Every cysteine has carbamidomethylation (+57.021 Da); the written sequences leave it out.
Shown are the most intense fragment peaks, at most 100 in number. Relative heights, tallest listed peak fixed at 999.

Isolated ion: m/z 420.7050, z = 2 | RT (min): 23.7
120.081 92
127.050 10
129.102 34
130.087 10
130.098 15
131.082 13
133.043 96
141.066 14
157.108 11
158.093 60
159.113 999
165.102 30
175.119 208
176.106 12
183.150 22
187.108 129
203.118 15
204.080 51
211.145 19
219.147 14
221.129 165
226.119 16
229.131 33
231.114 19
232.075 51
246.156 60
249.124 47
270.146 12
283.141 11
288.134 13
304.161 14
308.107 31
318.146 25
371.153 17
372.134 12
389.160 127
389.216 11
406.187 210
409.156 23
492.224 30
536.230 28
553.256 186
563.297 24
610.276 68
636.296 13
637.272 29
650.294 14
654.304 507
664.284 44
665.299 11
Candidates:
  SVTFCAR - very high
Molecular formula: C35H57N11O11S | Theoretical neutral mass: 839.3960 Da | Intensity explained: 86% | Bonds covered: 5 of 6 | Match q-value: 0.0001 | Source protein: Phosphate acetyltransferase (pta, B4EZE0) | Protein positions: 254-260 | Protein's organism: Proteus mirabilis
Ion assignments:
159.113  a2
654.304  y5
406.187  y3
175.119  y1
553.256  y4
221.129  internal TF-CO
187.108  b2
389.160  y3-NH3
133.043  immonium C(cam)
120.081  immonium F
158.093  y1-NH3
246.156  y2
204.080  internal CA-CO
232.075  internal CA
249.124  internal TF
229.131  y2-NH3
308.107  internal FC
637.272  y5-NH3
536.230  y4-NH3
409.156  internal TFC
231.114  internal TF-H2O
636.296  y5-H2O
270.146  b3-H2O
157.108  y1-H2O

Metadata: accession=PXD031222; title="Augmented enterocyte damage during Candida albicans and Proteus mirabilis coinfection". Species listed for the study: Candida albicans and Proteus mirabilis HI4320. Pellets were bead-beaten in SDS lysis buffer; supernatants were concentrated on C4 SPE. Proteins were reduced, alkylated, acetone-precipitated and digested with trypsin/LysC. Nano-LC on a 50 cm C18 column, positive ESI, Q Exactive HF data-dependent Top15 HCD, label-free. Recorded for this sample: strain: HI4320; medium: KBM cell culture medium; treatment: none (unconditioned medium); time: 5 h. The digestion used trypsin. Which instrument? Q Exactive HF.